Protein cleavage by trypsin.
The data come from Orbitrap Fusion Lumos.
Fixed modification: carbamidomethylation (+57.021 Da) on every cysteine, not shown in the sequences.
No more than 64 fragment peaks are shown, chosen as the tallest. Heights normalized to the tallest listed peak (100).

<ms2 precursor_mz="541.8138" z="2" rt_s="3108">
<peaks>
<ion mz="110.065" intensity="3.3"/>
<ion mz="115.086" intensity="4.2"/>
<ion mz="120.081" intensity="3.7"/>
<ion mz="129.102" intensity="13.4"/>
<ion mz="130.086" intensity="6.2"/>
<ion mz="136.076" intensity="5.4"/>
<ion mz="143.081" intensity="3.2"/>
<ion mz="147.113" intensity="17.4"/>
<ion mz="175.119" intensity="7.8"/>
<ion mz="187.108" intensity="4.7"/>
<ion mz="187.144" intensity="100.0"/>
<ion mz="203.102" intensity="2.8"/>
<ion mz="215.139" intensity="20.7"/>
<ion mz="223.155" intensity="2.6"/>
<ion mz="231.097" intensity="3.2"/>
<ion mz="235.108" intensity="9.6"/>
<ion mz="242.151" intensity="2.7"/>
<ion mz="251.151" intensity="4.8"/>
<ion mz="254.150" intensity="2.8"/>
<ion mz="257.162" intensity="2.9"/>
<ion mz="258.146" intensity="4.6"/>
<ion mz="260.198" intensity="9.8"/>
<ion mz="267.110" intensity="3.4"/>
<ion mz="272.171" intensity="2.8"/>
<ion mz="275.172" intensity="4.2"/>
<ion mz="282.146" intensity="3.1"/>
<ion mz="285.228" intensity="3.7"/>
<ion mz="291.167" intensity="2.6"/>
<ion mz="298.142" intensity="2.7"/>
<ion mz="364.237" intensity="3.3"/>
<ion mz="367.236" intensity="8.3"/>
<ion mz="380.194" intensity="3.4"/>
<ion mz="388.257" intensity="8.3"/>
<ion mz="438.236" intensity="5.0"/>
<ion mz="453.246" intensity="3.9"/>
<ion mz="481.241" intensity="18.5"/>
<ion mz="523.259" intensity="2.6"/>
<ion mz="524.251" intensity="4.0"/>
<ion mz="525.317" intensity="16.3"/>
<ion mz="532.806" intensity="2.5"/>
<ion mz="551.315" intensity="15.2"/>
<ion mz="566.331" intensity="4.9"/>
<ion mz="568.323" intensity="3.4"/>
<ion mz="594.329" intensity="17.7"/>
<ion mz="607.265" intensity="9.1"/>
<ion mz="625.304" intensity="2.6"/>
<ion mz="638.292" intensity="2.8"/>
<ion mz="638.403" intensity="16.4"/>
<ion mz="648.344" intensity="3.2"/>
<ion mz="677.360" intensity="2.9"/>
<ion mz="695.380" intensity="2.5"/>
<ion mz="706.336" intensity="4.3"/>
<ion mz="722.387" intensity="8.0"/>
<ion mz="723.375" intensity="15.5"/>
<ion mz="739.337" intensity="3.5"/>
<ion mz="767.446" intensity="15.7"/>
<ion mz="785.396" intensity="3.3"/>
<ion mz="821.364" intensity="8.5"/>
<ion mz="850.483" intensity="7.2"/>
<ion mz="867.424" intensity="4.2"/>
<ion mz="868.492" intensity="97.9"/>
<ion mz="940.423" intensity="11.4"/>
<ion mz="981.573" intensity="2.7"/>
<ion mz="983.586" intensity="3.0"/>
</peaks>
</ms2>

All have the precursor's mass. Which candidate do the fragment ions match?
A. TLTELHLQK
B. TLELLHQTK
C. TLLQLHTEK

Answer A: TLTELHLQK. The matched b and y ions number 10 for A, 4 for B and 4 for C.

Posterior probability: 99%
Labelled peaks: 129.102 -> y1-H2O | 130.086 -> y1-NH3 | 147.113 -> y1 | 187.144 -> a2 | 203.102 -> internal TE-CO | 215.139 -> b2 | 223.155 -> internal LH-CO | 231.097 -> internal TE | 242.151 -> internal LQ | 251.151 -> internal LH | 257.162 -> y2-H2O | 258.146 -> y2-NH3 | 275.172 -> y2 | 364.237 -> internal LHL | 380.194 -> internal ELH | 388.257 -> y3 | 481.241 -> internal TELH | 525.317 -> y4 | 532.806 -> parent-H2O^2+ | 638.403 -> y5 | 677.360 -> b6-H2O | 695.380 -> b6 | 767.446 -> y6 | 850.483 -> y7-H2O | 868.492 -> y7 | 981.573 -> y8